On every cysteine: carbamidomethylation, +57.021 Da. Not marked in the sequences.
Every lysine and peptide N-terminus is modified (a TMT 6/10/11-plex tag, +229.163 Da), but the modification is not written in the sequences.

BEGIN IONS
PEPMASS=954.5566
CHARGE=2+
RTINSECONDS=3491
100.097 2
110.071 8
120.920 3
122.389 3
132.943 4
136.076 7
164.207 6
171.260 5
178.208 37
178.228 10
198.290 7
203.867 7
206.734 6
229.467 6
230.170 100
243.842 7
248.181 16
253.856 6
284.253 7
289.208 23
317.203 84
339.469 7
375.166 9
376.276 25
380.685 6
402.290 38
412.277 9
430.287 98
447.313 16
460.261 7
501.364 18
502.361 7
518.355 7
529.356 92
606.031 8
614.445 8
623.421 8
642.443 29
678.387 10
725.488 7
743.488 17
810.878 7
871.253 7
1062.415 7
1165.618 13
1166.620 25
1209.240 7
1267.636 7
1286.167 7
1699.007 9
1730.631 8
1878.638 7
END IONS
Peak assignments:
136.076: imm. Y
230.170: intact tag
289.208: a1
317.203: b1
375.166: int PGYG
376.276: y1
402.290: a2
412.277: b2-H2O
430.287: b2
447.313: y2
501.364: a3
518.355: y3
529.356: b3
614.445: a4
642.443: b4
678.387: y4
743.488: b5
1165.618: y9
Top candidate: SIVITPGYGLCAAK
Estimated probability: 99%
Modified residues: only the fixed ones
Precursor error: +1.6 ppm
Source protein: NAD(P) transhydrogenase, mitochondrial (Nnt, Q61941)
Location: 926-939
Organism: Mus musculus
Measured neutral mass: 1907.099 Da

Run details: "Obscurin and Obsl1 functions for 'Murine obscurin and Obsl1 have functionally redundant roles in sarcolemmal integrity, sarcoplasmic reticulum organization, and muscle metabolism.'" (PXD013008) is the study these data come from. Sample origin: Mus musculus. Conditions of this sample: run type: fraction series; material: soleus muscle. The digesting enzyme was trypsin. Fragmentation by HCD; spectra measured on LTQ Orbitrap Elite.